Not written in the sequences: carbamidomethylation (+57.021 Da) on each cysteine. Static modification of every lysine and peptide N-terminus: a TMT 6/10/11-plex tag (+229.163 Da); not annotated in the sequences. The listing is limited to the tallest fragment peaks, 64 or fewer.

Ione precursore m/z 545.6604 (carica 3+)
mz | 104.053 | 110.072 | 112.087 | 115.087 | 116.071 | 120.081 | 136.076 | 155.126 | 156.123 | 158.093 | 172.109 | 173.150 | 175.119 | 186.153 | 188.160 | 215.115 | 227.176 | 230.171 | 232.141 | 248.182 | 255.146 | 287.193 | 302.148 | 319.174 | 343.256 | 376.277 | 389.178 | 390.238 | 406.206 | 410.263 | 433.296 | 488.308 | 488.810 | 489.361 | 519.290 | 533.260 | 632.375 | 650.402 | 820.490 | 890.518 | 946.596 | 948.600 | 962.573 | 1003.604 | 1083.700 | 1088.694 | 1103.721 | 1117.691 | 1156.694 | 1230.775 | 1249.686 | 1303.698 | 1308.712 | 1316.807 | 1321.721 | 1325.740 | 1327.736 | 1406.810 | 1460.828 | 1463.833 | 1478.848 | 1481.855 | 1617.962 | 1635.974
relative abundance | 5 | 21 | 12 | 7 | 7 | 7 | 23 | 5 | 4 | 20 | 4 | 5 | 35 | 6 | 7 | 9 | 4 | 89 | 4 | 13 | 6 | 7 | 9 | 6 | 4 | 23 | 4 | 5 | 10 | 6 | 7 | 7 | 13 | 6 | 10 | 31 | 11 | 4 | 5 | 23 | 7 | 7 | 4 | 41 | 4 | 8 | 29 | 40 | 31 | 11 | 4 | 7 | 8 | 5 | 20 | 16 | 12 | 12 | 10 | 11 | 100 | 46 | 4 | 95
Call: GMDKILLSSGR 99%
Calculated monoisotopic mass: 1633.9591 Da | Mass error: +0.2 ppm | Matched intensity: 33% | Bonds covered: 9 of 10 | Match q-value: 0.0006 | From protein: T-complex protein 1 subunit beta (CCT2, P78371) | Residues: 47-57 | Species: Homo sapiens
Matched peaks:
- Imm-M, 104.053
- Imm-R-NH3, 112.087
- y1-NH3, 158.093
- y1, 175.119
- y2-NH3, 215.115
- intact tag, 230.171
- y2, 232.141
- b1, 287.193
- y3-NH3, 302.148
- y3, 319.174
- y4-NH3, 389.178
- a2, 390.238
- y4, 406.206
- y5, 519.290
- b3, 533.260
- y6, 632.375
- b4, 890.518
- b5, 1003.604
- b8, 1316.807

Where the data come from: Sampled organism(s): Homo sapiens. Human iPSC-derived alveolar epithelial type 2 cells (iAEC2s) engineered with a doxycycline-inducible oncogenic KRAS G12D cassette were used to model the earliest events of lung adenocarcinoma initiation. Dox-exposed and vehicle-exposed cells were compared by TMT-labelled deep proteomics and phosphoproteomics; all eight samples were pooled in one TMT set, so every run holds both conditions. Recorded for this sample: strain: iPSC line with NKX2-1 GFP and SFTPC tdTomato reporters; material: iPSC-derived alveolar epithelial type 2 cells; genotype: doxycycline-inducible KRAS G12D in AAVS1; extract: whole proteome; tmt mix: doxycycline vs vehicle. Proteins were digested with trypsin. Mass spectrometer: Q Exactive HF-X. Note that fragments of known charge are reported as if singly charged.